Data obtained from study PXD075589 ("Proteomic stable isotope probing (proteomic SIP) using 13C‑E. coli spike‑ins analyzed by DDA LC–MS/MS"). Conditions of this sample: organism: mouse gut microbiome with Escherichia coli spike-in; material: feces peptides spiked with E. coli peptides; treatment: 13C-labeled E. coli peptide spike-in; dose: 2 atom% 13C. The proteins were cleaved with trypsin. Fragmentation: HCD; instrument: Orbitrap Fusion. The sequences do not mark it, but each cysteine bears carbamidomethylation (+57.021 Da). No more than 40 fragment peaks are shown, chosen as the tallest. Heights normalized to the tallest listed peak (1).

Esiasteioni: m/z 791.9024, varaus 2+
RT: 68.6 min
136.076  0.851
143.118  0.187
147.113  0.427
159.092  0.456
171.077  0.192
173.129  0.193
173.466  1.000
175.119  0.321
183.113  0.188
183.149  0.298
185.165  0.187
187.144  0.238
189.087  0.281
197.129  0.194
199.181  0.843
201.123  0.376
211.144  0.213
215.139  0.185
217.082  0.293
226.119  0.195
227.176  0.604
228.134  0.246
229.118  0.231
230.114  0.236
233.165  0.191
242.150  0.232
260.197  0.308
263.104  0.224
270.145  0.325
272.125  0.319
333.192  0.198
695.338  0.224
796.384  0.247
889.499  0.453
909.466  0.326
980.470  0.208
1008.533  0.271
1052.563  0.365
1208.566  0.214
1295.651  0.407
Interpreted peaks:
y1 +K 147.113
y2 +L 260.197
y8 889.499
y9 +Y 1052.563
y12 +GDA 1295.651
b2 +ST 189.087
b2-H2O 171.077
b3-H2O 270.145
int VGD 272.125
immonium Y 136.076
Proposed sequence: STVGDAYTSIVNDLK (prob. 99%)
PTMs: none | Theoretical neutral mass: 1581.7886 Da | Mass error: +1.0 ppm | Explained intensity: 30% | Bond coverage: 6 of 14 | Observed mass: 1581.790 Da | Residues the ladder does not order: S1-T2, G4-A6, T8-D13